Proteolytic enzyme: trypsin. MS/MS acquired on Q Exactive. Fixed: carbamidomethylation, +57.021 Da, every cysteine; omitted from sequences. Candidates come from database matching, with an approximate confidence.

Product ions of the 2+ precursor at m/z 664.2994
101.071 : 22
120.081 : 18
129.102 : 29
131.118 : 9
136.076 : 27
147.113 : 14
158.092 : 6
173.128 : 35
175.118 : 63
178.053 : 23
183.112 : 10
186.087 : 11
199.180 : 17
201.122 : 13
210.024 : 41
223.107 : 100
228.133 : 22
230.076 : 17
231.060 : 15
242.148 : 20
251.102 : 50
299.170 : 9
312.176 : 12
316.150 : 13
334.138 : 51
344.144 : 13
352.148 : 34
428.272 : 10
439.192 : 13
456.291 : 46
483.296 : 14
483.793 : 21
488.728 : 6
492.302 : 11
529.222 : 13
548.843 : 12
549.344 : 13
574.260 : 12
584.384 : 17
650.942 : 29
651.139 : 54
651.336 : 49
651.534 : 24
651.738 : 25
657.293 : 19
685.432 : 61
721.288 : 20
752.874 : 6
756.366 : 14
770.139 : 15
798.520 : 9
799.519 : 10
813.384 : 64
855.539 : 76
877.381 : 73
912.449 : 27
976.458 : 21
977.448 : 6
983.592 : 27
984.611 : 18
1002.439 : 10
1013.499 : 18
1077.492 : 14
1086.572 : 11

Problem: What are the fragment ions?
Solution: y1 at 175.118, y2 at 312.176, y4 at 574.260, y5 at 721.288, y7 at 877.381, y7²⁺ at 439.192, y8 at 976.458, y8²⁺ at 488.728, y9 at 1077.492, b2 at 251.102, b3 at 352.148, y1-NH3 at 158.092, y5-CH4SO at 657.293, y6-CH4SO at 756.366, y7-CH4SO at 813.384, y8-CH4SO at 912.449, y9-CH4SO at 1013.499, b3-H2O at 334.138, a2 at 223.107, immonium Y at 136.076

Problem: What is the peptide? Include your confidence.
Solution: SYTVGVM(+15.99)MMHR
Conf.: 90%
Alternative assignments: SYTVGVMM(+15.99)MHR (prob. 5%)

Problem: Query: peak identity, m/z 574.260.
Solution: That's y4 at m/z 574.260, in other words the last 4 residues (MMHR), charge 1+.

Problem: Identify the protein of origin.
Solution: Serpin H1 (SERPINH1, P50454, Homo sapiens), residues 229 to 239.